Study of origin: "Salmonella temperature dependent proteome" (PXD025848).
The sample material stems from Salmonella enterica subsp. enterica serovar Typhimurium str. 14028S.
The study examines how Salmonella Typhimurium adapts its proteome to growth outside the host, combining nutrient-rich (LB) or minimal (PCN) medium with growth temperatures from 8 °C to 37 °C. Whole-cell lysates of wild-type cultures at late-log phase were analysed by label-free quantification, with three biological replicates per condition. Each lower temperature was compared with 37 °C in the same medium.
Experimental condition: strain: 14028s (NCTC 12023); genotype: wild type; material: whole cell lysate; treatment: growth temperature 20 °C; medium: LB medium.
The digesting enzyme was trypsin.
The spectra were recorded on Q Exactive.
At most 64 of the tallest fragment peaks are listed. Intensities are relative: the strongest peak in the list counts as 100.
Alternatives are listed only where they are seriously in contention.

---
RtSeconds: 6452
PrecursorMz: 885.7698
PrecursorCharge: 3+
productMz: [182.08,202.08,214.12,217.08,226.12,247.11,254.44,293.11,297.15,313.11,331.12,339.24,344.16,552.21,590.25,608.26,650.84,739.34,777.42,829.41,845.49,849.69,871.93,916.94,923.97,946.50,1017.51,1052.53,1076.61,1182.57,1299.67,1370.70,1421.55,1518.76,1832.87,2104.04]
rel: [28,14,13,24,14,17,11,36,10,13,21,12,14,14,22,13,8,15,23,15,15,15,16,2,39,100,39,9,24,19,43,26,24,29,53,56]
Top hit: AANSTYKPLPQAGAFGEEVIVNSEY
Probability: 90%
Modifications: none
Chemical formula: C119H179N29O40
Monoisotopic mass: 2654.2864 Da
Mass error: +0.4 ppm
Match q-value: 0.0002
Neutral mass: 2654.288 Da
Order not fixed by the main ion series: A1-S4, T5-Y6, K7-L9, P10-G13, F15-E18, V19-E24
Fragment ions: b(9)+ = 946.50, b(18)+ = 1832.87, b(13)+ = 1299.67, y(2)-H2O+ = 293.11, y(1)+ = 182.08, b(14)+ = 1370.70, b(6)-H2O+ = 590.25, int NSE = 331.12, b(4)+ = 344.16, b(6)+ = 608.26, int NSE-H2O = 313.11, int KPL = 339.24, int PQA = 297.15, b(18)++ = 916.94